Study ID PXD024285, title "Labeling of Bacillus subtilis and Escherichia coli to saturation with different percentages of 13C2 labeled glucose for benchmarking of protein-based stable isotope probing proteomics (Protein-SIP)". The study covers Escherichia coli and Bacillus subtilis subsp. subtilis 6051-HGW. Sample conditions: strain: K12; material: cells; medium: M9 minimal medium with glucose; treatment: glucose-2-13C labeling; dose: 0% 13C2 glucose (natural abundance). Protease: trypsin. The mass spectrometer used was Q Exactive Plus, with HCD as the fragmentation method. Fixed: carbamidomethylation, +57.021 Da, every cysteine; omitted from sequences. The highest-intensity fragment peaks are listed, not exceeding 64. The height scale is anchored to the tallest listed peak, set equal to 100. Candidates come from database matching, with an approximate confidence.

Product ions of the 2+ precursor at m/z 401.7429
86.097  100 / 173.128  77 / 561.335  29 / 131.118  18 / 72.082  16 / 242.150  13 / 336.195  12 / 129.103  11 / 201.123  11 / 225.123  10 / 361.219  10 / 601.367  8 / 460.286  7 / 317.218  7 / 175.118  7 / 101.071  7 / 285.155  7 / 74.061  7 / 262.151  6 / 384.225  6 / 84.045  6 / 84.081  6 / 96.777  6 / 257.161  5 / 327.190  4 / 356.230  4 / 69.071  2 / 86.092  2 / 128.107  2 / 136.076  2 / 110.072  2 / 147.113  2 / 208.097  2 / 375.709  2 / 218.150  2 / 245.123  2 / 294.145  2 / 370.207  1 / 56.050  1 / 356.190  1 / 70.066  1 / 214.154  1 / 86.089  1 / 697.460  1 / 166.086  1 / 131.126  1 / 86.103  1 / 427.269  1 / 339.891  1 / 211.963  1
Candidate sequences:
1. IQTVVSR, probability 0.98
Molecular formula: C34H63N11O11
Monoisotopic mass: 801.4709 Da
Error: +0.5 ppm
From protein: Flavodoxin/ferredoxin--NADP reductase (fpr, P28861)
Identified fragments: 175.12: y1, 262.15: y2, 361.22: y3, 460.29: y4, 561.34: y5, 242.15: b2, 245.12: y2-NH3, 336.20: y6-H2O 2+, 225.12: b2-NH3, 214.15: a2, 173.13: int(TV-CO), 201.12: int(TV), 72.08: imm V, 74.06: imm T, 84.05: imm Q-NH3, 86.10: imm L/I, 101.07: imm Q